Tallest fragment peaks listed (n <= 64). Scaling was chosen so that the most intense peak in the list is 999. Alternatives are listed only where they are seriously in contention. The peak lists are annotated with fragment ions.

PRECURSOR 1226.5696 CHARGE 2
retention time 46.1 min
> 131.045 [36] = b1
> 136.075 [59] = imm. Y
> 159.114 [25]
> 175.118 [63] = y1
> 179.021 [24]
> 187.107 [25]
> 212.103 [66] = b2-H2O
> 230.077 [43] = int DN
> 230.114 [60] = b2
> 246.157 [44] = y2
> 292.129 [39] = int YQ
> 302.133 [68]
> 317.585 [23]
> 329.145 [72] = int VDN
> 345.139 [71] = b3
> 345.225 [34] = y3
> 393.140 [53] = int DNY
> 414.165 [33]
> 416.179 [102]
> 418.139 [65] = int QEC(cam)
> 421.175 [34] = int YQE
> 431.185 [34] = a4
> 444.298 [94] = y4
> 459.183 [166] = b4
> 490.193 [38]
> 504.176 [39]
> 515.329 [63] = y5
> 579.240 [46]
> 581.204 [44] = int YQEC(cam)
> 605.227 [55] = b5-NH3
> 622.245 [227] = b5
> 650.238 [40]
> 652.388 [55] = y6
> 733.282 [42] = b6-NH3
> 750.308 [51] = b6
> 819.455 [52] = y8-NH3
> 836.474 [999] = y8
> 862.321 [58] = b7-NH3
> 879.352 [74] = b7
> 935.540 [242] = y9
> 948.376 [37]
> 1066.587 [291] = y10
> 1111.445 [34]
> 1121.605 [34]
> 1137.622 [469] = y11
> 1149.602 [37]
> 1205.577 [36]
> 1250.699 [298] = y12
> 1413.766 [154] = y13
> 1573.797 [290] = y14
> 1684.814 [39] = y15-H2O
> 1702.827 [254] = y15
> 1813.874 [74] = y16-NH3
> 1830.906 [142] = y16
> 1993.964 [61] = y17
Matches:
1. (carb)-SVDNYQEC(cam)YLAMVPSHAVVAR: 85%
PTMs: carbamylation on the N-terminus and carbamidomethylation on C8 | Precursor mass error: -2.6 ppm | Intensity explained: 89% | Bond coverage: 19 of 20 | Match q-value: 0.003 | Neutral mass: 2451.125 Da

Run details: Proteolysis was carried out with trypsin. Source instrument: LTQ Orbitrap Elite.